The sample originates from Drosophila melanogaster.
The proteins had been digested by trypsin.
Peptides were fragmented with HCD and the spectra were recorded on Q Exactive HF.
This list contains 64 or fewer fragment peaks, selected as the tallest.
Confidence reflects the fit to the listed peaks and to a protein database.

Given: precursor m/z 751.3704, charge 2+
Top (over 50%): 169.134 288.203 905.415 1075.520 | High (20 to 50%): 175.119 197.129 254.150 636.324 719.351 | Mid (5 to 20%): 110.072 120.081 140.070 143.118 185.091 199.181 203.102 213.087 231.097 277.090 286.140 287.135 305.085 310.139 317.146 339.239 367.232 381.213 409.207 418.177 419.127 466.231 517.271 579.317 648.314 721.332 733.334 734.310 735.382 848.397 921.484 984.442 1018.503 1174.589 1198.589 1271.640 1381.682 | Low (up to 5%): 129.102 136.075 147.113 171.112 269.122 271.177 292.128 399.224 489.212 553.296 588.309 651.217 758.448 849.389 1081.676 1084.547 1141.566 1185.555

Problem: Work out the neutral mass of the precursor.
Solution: Take the m/z, subtract 1.00728, multiply what remains by 2, and you get 1500.726 Da.

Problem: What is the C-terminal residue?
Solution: R, arginine.

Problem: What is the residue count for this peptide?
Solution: 14 amino acid residues.

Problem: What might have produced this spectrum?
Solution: ETPVGLGEAMNDIR
How sure: 0.99

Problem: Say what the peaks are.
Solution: 1075.520 y(10), 905.415 y(8), 169.134 internal-PV-CO, 288.203 y(2), 175.119 y(1), 254.150 internal-PVG, 197.129 internal-PV, 636.324 y(12)^2, 719.351 y(6), 1018.503 y(9), 1271.640 y(12), 848.397 y(7), 1174.589 y(11), 310.139 b(3)-H2O, 466.231 b(5)-H2O, 648.314 y(5), 213.087 b(2)-H2O, 367.232 internal-PVGL, 409.207 b(4)-H2O, 579.317 b(6)-H2O, 517.271 y(4), 231.097 b(2), 143.118 internal-GL-CO, 203.102 a(2), 171.112 internal-GL, 553.296 internal-PVGLGE, 271.177 y(2)-NH3

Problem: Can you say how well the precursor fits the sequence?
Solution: theoretical_mz=751.3694; error=+1.3 ppm.

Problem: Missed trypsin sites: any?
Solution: No missed sites.

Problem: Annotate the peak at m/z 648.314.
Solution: m/z 648.314, ion y(5), the last 5 residues (MNDIR), charge 1+.